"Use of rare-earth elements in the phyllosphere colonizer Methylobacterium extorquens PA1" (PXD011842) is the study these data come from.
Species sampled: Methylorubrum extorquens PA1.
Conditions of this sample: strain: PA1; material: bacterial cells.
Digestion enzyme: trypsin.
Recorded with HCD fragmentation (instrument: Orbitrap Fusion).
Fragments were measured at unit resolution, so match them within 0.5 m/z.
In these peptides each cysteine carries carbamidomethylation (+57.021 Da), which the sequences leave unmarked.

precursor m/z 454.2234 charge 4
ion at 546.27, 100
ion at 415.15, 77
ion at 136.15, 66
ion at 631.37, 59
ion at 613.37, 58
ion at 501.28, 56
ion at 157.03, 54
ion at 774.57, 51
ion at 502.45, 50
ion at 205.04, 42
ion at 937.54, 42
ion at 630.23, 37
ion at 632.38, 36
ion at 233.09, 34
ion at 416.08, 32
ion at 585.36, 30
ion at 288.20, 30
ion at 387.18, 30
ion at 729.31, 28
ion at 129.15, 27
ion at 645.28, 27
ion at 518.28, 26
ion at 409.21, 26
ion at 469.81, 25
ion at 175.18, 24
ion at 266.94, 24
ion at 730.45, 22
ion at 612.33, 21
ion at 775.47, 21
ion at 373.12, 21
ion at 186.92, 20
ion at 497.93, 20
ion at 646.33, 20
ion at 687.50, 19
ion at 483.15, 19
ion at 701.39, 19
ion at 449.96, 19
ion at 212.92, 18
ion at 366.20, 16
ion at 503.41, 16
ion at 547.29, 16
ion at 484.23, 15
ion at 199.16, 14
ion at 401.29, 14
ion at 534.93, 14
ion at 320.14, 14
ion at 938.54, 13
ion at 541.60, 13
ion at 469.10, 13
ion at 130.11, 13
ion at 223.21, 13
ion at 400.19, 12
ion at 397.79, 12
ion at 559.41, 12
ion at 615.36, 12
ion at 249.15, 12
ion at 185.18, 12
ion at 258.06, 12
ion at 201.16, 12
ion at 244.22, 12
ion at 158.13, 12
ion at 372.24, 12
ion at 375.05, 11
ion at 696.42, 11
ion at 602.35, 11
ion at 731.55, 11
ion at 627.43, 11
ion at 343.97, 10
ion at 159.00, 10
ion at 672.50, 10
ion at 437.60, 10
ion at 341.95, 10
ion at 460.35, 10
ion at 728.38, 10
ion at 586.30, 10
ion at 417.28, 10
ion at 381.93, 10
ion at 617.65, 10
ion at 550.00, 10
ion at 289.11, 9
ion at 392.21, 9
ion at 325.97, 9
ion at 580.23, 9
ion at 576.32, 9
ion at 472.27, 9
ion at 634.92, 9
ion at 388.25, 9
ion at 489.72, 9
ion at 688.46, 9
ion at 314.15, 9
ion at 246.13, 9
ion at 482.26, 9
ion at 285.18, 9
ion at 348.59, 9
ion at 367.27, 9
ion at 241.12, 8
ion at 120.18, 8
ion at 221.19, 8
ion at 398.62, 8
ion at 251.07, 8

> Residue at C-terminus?
Lysine, written K.

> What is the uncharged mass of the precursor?
Subtract 1.00728 from the m/z and multiply the result by 4: 1812.864 Da.

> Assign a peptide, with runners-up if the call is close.
1. REEMVTMYSWTRPK, 0.99

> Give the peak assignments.
129.15 a1 or y1-H2O
136.15 immonium Y
244.22 y2
251.07 y4 2+
387.18 a3
400.19 y3
415.15 b3
501.28 y4
534.93 y8 2+
546.27 b4
547.29 b4 isotope
585.36 y9 2+
634.92 y10 2+
645.28 b5
728.38 b6-H2O
729.31 b6-NH3
774.57 y6
775.47 y6 isotope
937.54 y7
938.54 y7 isotope

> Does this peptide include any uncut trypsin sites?
1 missed: after R1.

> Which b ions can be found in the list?
b3, b4 and b5.

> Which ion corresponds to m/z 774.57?
The ion at m/z 774.57 is y6, corresponding to the last 6 residues (SWTRPK), charge 1+.